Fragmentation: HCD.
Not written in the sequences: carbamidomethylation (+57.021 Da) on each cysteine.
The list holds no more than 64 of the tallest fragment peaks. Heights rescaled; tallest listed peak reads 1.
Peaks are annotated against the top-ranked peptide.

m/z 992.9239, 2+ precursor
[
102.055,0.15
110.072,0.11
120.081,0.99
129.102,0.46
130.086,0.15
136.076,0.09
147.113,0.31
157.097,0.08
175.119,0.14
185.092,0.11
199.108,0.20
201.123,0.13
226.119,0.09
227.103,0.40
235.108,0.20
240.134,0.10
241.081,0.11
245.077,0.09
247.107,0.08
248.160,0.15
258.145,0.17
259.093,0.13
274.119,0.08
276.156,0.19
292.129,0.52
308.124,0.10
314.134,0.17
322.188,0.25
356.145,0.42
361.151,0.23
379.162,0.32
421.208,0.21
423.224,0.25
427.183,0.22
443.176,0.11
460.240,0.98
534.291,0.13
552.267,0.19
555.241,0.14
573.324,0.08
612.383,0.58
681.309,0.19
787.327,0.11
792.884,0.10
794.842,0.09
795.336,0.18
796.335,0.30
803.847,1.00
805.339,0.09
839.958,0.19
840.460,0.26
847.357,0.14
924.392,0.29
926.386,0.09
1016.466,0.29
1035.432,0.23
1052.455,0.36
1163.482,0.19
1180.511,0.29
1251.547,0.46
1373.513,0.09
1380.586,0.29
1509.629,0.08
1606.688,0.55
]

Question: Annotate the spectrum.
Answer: imm E = 102.055; imm F = 120.081; y1-H2O = 129.102; y1-NH3 = 130.086; y1 = 147.113; SP-CO internal = 157.097; SP internal = 185.092; PE-CO internal = 199.108; PE internal = 227.103; FS internal = 235.108; EE-H2O internal = 241.081; DE internal = 245.077; y2-H2O = 258.145; EE internal = 259.093; b3-H2O = 274.119; y2 = 276.156; b3 = 292.129; SPE internal = 314.134; PEE internal = 356.145; b4-H2O = 361.151; b4 = 379.162; y3 = 423.224; PEEA internal = 427.183; SPEE internal = 443.176; y4 = 552.267; PEEAQ internal = 555.241; y5 = 681.309; b8-H2O = 787.327; y13-H2O++ = 794.842; y13-NH3++ = 795.336; y6 = 796.335; y13++ = 803.847; b8 = 805.339; y14++ = 847.357; y7 = 924.392; y8-NH3 = 1035.432; y8 = 1052.455; y9-NH3 = 1163.482; y9 = 1180.511; y10 = 1251.547; y11 = 1380.586; y12 = 1509.629; y13 = 1606.688

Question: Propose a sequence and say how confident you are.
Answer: SGFSPEEAQQQDEEFEK
ID confidence: almost certain
Could also be: -

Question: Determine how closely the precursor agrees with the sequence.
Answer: The deviation from the calculated m/z of 992.9240 is -0.1 ppm.

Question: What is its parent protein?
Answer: 182 kDa tankyrase-1-binding protein (TNKS1BP1, Q9C0C2), residues 984 to 1000.

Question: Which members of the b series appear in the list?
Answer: b3, b4 and b8.

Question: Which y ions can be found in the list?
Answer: y1, y2, y3, y4, y5, y6, y7, y8, y9, y10, y11, y12, y13 and y14.